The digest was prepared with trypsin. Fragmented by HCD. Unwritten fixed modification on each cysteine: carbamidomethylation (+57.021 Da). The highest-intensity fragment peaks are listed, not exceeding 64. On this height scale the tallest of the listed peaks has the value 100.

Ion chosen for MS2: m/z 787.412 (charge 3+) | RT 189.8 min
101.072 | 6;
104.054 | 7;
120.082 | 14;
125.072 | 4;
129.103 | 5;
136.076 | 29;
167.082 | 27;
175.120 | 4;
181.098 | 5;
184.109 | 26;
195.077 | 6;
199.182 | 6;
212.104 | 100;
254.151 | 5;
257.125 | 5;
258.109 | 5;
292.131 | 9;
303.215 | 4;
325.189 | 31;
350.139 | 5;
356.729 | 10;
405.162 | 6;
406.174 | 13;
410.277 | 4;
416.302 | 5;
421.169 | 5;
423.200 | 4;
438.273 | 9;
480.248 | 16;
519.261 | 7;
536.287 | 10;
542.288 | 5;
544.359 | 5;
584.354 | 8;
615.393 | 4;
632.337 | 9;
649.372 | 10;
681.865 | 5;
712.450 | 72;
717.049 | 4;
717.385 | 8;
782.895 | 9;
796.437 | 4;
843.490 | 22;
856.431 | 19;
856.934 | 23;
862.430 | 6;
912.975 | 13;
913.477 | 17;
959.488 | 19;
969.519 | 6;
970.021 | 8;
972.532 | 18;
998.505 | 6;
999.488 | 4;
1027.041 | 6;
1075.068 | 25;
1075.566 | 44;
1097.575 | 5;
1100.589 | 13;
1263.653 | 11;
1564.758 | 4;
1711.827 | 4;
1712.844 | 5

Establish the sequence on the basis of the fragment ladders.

The precursor has m/z 787.412 and charge 3+, which gives a neutral mass of 2359.214 Da.

Take water plus a proton (19.018) as the start and read the y series from the C-terminus:
y2 303.215: +284.197 = tentatively K + R, order unknown
y3 416.302: +113.087 = L/I
y4 544.359: +128.057 = Q
y5 615.393: +71.034 = A
y6 712.450: +97.057 = P
y7 843.490: +131.040 = M
y8 972.532: +129.042 = E
y9 1100.589: +128.057 = Q
y10 1263.653: +163.064 = Y
Last y -> MH+ (whole peptide): 1096.57 = a gap, left open

b ions in order from the N-terminus, measured from a proton (1.007):
b2 212.104: +211.097 = tentatively N + P, order unknown
b4 423.200: +211.096 = tentatively N + P, order unknown
b5 536.287: +113.087 = L/I
b6 649.372: +113.085 = L/I
b7 796.437: +147.065 = F
b9 998.505: +202.068 = tentatively A + M, or D + S, order unknown
b10 1097.575: +99.070 = V

These steps get as far as <211.097><211.096>LLF<202.068>VYQEMPAQL<284.197>, leaving the gaps open. L = Leu or Ile.

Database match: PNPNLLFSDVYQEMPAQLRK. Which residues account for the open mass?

211.097 = PN (calculated 211.096)
211.096 = PN (calculated 211.096)
202.068 = SD (calculated 202.059)
284.197 = RK (calculated 284.196)
Whole peptide: calculated 2359.199 Da, measured 2359.214.

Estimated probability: 0.99
Labelled peaks: 101.07 (immonium Q); 104.05 (immonium M); 120.08 (immonium F); 129.10 (y1-H2O); 136.08 (immonium Y); 184.11 (a2); 195.08 (b2-NH3); 212.10 (b2); 258.11 (internal QE); 292.13 (b3-NH3); 303.22 (y2); 325.19 (internal PNL); 350.14 (internal FSD); 356.73 (y6²⁺); 406.17 (b4-NH3); 416.30 (y3); 423.20 (b4); 438.27 (internal PNLL); 519.26 (b5-NH3); 536.29 (b5); 542.29 (y9-NH3²⁺); 544.36 (y4); 615.39 (y5); 632.34 (y10²⁺); 649.37 (b6); 681.87 (y11²⁺); 712.45 (y6); 717.05 (y18³⁺); 717.39 (y18³⁺+i); 782.90 (y13²⁺); 796.44 (b7); 843.49 (y7); 856.43 (y14²⁺); 856.93 (y14²⁺+i); 912.98 (y15²⁺); 913.48 (y15²⁺+i); 969.52 (y16²⁺); 970.02 (y16²⁺+i); 972.53 (y8); 998.51 (b9); 1075.07 (y18²⁺); 1075.57 (y18²⁺+i); 1097.58 (b10); 1100.59 (y9); 1263.65 (y10); 1564.76 (y13); 1711.83 (y14); 1712.84 (y14+i)